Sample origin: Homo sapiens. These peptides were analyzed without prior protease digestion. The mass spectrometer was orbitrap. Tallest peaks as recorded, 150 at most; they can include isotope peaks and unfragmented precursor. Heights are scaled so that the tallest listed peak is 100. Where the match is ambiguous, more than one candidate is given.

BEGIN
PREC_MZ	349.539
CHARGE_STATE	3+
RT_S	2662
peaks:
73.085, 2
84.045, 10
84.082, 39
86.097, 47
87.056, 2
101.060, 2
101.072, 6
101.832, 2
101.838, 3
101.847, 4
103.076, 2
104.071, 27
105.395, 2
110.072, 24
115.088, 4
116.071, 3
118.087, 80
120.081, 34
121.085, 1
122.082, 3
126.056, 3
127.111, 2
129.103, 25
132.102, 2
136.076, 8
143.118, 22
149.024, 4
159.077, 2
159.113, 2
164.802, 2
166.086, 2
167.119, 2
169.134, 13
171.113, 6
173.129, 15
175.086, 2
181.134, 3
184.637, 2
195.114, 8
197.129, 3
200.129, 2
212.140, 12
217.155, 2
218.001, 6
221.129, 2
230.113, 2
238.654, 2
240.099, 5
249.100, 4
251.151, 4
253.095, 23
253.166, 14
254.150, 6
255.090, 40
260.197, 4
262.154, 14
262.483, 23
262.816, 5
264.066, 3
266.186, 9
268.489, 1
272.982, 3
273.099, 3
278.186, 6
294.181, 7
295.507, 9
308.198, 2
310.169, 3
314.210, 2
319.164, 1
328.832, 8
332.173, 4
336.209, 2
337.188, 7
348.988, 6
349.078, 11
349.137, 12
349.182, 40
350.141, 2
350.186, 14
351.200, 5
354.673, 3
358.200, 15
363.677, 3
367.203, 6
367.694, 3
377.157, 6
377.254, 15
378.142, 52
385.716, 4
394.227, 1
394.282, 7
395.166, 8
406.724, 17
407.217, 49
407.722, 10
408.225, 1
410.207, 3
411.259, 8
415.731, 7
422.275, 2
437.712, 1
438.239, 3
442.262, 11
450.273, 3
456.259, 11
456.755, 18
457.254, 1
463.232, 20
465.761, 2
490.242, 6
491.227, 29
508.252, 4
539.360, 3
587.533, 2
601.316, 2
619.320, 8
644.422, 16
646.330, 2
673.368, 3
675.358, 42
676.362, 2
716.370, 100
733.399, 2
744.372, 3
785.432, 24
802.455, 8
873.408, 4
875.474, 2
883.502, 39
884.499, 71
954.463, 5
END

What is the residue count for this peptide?
Residues: 9.

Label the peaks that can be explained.
118.087,y1 +V
217.155,y2 +V
314.210,y3 +P
411.259,y4 +P
539.360,y5 +K
395.166,b3 +QEH
508.252,b4 +I
733.399,b6 +KP
367.203,b6++
415.731,b7++ +P
240.099,b2-H2O
377.157,b3-H2O
378.142,b3-NH3
490.242,b4-H2O
491.227,b4-NH3
619.320,b5-NH3
310.169,b5-NH3++
716.370,b6-NH3
358.200,b6-H2O++
406.724,b7-H2O++
407.217,b7-NH3++
456.259,b8-H2O++
456.755,b8-NH3++
101.072,a1
230.113,a2
167.119,int(PP-CO)
169.134,int(PV-CO)
195.114,int(PP)
197.129,int(PV)
251.151,int(HI)
294.181,int(PPV)
422.275,int(KPPV)
84.045,imm. E-H2O
84.082,imm. K-NH3
86.097,imm. L/I
110.072,imm. H
407.722,b7-NH3++ 13C
408.225,b7-NH3++ 13C2
457.254,b8-NH3++ 13C

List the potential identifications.
QEHIKPPVV
Confidence in the match: 0.99
Lower-ranked matches: nothing close

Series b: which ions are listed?
b3, b4, b6 and b7.

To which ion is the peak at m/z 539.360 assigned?
m/z 539.360 is due to y5, that is, the last 5 residues (KPPVV), charge 1+.

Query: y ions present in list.
y1, y2, y3, y4 and y5.

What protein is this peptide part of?
Calmodulin-regulated spectrin-associated protein 2 (CAMSAP2, Q08AD1), residues 64 to 72.